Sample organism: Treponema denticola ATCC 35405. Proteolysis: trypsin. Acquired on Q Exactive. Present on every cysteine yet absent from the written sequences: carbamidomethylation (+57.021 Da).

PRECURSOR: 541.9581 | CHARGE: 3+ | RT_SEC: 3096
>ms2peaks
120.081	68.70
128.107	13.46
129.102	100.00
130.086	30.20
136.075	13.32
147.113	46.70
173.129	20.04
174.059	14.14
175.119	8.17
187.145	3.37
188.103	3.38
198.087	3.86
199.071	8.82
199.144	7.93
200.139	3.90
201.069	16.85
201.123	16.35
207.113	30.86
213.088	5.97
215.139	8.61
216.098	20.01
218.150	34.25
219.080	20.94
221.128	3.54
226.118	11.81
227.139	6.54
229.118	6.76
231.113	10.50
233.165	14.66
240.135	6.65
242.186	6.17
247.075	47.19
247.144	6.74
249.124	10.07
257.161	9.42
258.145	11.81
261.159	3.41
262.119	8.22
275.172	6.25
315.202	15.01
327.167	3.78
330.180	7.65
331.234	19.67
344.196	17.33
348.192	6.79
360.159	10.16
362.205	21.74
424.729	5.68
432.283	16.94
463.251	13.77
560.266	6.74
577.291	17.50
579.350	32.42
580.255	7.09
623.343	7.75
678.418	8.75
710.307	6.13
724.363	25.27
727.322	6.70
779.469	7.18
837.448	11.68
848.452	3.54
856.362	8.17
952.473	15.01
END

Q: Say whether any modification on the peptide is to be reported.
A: None to report.

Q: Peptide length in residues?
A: Residues: 15.

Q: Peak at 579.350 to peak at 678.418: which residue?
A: The gap amounts to 99.068; the matching residue is valine (V) at residue mass 99.068.

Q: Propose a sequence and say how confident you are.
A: LKNTDGSETVFTLAK
P(correct): 0.99

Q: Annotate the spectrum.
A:
y1	147.113
y2	218.150
y3	331.234
y4	432.283
y5	579.350
y6	678.418
y7	779.469
b2	242.186
y1-H2O	129.102
y1-NH3	130.086
y2-H2O	200.139
y2-NH3	201.123
internal-TVF-H2O	330.180
internal-FTL-H2O	344.196
internal-TVF	348.192
internal-FTL	362.205
immonium F	120.081

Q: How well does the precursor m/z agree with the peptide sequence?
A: The calculated value is m/z 541.9578, and the resulting error is +0.6 ppm.

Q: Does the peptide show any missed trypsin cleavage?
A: The peptide has 1, after K2.

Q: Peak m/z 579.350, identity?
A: m/z 579.350 is due to y5, that is, the last 5 residues (FTLAK), charge 1+.

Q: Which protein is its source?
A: Membrane protein insertase YidC (yidC, Q73JM1), residues 166 to 180.